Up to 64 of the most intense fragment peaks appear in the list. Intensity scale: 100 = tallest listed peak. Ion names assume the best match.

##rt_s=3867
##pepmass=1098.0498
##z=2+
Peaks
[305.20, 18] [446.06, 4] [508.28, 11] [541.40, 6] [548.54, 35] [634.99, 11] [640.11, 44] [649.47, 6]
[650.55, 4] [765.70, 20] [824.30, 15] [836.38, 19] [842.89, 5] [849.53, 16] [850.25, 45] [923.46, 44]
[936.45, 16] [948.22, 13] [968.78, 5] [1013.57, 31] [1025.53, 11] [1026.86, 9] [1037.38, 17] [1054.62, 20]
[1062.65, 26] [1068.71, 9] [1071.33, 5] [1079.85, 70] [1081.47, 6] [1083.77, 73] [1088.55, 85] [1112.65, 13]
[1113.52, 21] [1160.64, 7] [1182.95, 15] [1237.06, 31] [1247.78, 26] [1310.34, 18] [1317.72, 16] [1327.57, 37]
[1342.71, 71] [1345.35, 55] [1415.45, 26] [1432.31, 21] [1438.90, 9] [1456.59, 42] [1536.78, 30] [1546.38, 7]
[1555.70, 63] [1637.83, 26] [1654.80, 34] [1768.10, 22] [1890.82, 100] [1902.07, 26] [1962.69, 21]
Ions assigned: y3 at 305.20, y6 at 548.54, y7 at 649.47, y9 at 850.25, y10 at 1013.57, y11 at 1112.65, y13 at 1342.71, y14 at 1456.59, y15 at 1555.70, y16 at 1654.80, y17 at 1768.10, b5 at 541.40, b6 at 640.11, b10 at 1083.77, b18 at 1890.82, y16-NH3 at 1637.83, b8-NH3 at 836.38, b9-H2O at 936.45, b12-H2O at 1327.57, a12 at 1317.72, prec-H2O++ at 1088.55
Peptide call: DVNVLVVNTEVYSNTGGQ[+0.9840]ASK (good)
Modifications: deamidation on Q18 | Formula: C93H151N25O36 | From protein: Pyruvate:ferredoxin oxidoreductase (SAMN02745229_01393, A0A1M5XY24) | Position in protein: 986-1006 | Observed mass: 2194.085 Da | Order not shown by the fragments: D1-V4, T9-E10, S13-N14, G16-Q18, A19-K21

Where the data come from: Seven gut bacterial species were grown in YCFA medium with wheat straw fiber or fructose as single cultures, pairwise cultures and four-member consortia to test how community partners reshape each species' proteome. Cell pellets and culture supernatants were profiled by GeLC-MS/MS or fractionated shotgun proteomics. Enzymatic digestion was performed using trypsin. Acquired with CID fragmentation. MS2 resolution: low (0.5 m/z tolerance).